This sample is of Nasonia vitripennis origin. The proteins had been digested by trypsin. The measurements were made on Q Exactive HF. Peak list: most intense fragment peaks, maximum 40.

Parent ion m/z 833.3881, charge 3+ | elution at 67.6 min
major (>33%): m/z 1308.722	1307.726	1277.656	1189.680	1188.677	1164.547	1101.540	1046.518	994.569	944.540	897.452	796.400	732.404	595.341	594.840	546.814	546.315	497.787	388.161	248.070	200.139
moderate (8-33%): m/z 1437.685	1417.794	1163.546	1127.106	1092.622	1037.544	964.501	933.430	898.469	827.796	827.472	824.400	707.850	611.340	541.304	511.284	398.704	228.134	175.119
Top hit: SC(+57.02)QTDGLHLEGAQGFTPTM(+15.99)YIR - low, 60%
Fragment annotation: 175.119: y1, 248.070: b2, 398.704: y6++, 732.404: y6-CH4SO, 796.400: y6, 897.452: y7, 1037.544: y9-CH4SO, 1101.540: y9